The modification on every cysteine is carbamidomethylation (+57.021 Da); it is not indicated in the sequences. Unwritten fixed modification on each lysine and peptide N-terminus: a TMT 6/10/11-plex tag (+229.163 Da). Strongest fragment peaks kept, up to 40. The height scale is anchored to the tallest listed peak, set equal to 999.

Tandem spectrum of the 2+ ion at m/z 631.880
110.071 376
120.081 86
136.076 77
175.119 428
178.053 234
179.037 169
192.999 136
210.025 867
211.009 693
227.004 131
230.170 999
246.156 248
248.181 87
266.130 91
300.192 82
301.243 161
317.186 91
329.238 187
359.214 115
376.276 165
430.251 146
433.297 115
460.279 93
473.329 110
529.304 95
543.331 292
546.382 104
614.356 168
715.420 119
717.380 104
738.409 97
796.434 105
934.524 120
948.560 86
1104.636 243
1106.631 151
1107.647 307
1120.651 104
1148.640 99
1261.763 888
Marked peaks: y(1) +K at 376.276; y(2) +G at 433.297; y(3) +L at 546.382; y(6) +MQE at 934.524; b(1) +V at 329.238; b(2) +M at 460.279; b(4) +QE at 717.380; a(1) at 301.243; intact tag at 230.170
Rank 1: VMQELGK - 0.90
PTMs: only the fixed ones
Molecular formula: C50[13C]8H101N11[15N]2O15S
Matched intensity: 23%
Backbone bonds with an ion: 5 of 6
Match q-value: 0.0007
Protein match: Ferry endosomal RAB5 effector complex subunit 3 (FERRY3, Q9NQ89)
Protein's organism: Homo sapiens
Measured neutral mass: 1261.745 Da
Residues whose order the peaks leave open: Q3-E4

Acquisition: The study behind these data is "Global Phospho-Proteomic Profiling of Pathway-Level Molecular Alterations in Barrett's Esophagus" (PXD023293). Organism: Homo sapiens. Digestion of the proteins employed trypsin. MS/MS acquired on Q Exactive HF-X. Fragment m/z values are singly charged equivalents where a charge could be assigned, and as recorded otherwise.